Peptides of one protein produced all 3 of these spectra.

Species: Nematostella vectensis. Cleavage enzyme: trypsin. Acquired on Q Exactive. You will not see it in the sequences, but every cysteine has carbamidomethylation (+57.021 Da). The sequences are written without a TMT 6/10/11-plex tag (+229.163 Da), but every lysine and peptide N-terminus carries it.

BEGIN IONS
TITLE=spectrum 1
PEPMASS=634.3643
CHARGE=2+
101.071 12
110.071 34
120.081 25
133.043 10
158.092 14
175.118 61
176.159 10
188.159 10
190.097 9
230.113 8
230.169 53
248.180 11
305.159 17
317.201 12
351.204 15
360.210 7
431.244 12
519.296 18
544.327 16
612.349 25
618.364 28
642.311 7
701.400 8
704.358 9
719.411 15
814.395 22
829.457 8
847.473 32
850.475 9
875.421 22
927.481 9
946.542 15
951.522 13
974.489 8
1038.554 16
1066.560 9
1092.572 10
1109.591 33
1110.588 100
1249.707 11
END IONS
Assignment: STTVTQVFR [confident]
Peak labels: 101.071 is immonium Q, 120.081 is immonium F, 158.092 is y1-NH3, 175.118 is y1, 230.169 is whole tag, 305.159 is y2-NH3, 317.201 is b1, 519.296 is b3, 618.364 is b4, 701.400 is b5-H2O, 719.411 is b5, 829.457 is b6-H2O, 847.473 is b6, 850.475 is y7, 946.542 is b7, 951.522 is y8

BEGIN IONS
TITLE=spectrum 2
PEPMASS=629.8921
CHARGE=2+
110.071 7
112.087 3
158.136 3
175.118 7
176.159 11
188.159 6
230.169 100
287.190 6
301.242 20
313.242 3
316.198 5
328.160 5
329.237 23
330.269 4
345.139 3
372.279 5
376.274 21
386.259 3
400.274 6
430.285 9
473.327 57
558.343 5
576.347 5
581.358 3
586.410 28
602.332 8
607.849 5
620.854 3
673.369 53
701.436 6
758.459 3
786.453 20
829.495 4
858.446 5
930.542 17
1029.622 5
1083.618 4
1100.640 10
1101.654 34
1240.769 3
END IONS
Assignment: VTQDLPK [confident]
Peak labels: 230.169 is whole tag, 301.242 is a1, 329.237 is b1, 345.139 is internal TQD, 376.274 is y1, 430.285 is b2, 473.327 is y2, 558.343 is b3, 586.410 is y3, 673.369 is b4, 701.436 is y4, 758.459 is a5, 786.453 is b5, 829.495 is y5, 930.542 is y6

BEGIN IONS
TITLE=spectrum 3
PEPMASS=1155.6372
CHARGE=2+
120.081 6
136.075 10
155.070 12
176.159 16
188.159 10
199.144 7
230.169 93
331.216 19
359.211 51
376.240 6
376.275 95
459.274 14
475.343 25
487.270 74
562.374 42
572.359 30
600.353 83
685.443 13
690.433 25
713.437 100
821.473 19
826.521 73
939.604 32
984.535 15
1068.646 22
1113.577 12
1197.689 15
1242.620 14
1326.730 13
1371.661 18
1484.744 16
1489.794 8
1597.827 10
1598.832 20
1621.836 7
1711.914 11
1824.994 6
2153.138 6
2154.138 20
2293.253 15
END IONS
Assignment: EQLLLLEEEYMQSVK [confident]
Peak labels: 136.075 is immonium Y, 230.169 is whole tag, 331.216 is a1, 359.211 is b1, 376.275 is y1, 459.274 is a2, 475.343 is y2, 487.270 is b2, 562.374 is y3, 572.359 is a3, 600.353 is b3, 685.443 is a4, 690.433 is y4, 713.437 is b4, 821.473 is y5, 826.521 is b5, 939.604 is b6, 984.535 is y6, 1068.646 is b7, 1113.577 is y7, 1197.689 is b8, 1242.620 is y8, 1326.730 is b9, 1371.661 is y9, 1484.744 is y10, 1489.794 is b10, 1597.827 is y11

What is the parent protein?
K Homology domain-containing protein (NEMVEDRAFT_v1g211503, A7SFJ6).

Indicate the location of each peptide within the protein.
STTVTQVFR (52-60), VTQDLPK (369-375), EQLLLLEEEYMQSVK (1076-1090).

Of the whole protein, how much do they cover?
31 out of 1175 residues (3%).